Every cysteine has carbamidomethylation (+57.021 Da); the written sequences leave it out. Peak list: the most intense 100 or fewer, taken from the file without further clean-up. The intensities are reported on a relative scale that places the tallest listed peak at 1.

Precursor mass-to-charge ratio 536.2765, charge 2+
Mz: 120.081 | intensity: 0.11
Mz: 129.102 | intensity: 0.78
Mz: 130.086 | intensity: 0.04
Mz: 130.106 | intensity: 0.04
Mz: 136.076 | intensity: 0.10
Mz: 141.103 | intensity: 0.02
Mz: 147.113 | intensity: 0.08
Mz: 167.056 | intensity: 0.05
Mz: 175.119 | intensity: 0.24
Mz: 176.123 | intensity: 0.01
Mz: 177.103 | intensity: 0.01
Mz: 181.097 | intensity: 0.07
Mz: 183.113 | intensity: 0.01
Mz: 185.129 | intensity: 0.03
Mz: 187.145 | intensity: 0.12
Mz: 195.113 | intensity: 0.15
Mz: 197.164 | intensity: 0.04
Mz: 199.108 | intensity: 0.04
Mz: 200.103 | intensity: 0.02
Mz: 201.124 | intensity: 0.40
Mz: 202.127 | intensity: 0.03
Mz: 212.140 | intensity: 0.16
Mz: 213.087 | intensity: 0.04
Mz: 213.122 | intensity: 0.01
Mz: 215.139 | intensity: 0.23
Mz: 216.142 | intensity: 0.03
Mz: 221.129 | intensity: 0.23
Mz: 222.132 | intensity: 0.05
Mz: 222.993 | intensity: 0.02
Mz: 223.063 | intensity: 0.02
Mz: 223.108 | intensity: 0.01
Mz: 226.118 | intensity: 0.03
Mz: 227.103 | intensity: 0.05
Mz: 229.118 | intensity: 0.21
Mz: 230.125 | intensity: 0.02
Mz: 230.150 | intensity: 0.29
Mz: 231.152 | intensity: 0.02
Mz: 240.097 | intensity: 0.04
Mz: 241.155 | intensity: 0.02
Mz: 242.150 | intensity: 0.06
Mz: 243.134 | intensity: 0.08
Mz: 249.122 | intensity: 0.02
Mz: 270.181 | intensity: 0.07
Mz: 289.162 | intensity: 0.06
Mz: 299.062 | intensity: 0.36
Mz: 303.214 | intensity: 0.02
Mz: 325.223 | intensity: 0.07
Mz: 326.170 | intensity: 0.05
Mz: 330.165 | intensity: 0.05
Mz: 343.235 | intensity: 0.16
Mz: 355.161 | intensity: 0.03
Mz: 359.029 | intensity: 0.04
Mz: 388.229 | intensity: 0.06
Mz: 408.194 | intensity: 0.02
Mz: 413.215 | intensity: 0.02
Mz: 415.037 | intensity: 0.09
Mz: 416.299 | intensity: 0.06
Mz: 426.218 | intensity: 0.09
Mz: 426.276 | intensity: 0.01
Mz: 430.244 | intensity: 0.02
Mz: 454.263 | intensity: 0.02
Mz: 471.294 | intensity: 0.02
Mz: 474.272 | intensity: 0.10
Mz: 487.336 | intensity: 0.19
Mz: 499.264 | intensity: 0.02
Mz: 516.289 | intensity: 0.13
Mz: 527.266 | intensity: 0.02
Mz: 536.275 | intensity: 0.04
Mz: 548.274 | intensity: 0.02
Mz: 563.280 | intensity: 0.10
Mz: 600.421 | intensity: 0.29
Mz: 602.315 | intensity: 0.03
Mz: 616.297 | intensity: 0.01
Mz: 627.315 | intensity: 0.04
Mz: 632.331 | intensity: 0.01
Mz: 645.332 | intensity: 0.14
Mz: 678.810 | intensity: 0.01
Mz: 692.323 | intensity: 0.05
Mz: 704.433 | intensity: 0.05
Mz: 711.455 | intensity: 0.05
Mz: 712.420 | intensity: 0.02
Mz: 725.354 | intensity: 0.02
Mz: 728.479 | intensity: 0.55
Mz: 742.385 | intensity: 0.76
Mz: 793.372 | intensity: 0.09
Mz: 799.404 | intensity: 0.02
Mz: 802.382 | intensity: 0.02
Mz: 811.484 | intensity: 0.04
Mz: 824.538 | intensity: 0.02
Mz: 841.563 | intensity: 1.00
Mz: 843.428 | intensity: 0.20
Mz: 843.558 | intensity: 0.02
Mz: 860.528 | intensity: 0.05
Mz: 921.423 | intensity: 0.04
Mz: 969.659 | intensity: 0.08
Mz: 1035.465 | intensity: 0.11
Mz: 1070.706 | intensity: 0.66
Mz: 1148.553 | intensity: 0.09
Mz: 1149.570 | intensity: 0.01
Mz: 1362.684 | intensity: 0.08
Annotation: y1 +R 175.12, y4 +AAA 388.23, y5 +Q 516.29, y6 +E 645.33, y7 +P 742.39, y8 +T 843.43, b2 +DI 229.12, b3 +T 330.17, y5-NH3 499.26, y6-H2O 627.32, y7-NH3 725.35, y8-H2O^2+ 413.22, a2 201.12, p-H2O^2+ 527.27, p^2+ 536.28, internal PEQ 355.16, y1 iso1 176.12, a2 iso1 202.13
Ranking:
1) DITPEQAAAR 0.99
Modified residues: none; Chemical formula: C44H74N14O17; Calculated mass: 1070.5356 Da; Matched intensity: 23%; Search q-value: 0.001; Observed mass: 1070.538 Da

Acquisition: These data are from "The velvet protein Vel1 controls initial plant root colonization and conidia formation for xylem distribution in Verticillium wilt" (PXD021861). This sample is of Verticillium dahliae JR2 origin. Recorded for this sample: strain: JR2; material: mycelium; medium: potato dextrose medium; time: 72 h growth; extract: GFP-Trap affinity pull-down. The digest was prepared with trypsin. For these measurements the instrument was Q Exactive HF. Where isotope peaks gave a fragment's charge, it was converted to its singly charged m/z.